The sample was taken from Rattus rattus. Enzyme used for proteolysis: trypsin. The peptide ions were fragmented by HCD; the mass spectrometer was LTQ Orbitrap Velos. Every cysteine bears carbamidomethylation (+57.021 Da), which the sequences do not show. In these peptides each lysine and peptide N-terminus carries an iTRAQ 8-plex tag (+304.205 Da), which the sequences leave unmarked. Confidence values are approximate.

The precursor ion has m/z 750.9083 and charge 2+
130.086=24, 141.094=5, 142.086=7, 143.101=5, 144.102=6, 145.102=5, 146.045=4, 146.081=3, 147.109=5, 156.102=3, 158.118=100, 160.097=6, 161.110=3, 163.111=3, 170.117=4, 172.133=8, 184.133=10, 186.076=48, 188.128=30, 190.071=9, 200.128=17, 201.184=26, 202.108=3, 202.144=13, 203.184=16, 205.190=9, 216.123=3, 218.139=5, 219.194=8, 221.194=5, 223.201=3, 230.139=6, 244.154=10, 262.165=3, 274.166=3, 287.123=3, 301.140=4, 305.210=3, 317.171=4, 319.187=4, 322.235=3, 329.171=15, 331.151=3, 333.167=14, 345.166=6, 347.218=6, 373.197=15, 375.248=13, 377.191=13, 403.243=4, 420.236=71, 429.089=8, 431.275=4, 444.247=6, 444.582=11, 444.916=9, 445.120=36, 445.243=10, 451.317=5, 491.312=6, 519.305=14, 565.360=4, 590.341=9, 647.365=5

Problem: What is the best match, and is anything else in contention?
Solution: DVAGSSDNK
Estimated confidence: very strong, 99%

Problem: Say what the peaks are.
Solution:
mz,ion
420.236,b1
519.305,b2
590.341,b3
491.312,a2
451.317,y1
647.365,b4
565.360,y2
305.210,cleaved tag

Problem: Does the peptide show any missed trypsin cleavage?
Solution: Missed cleavages: none.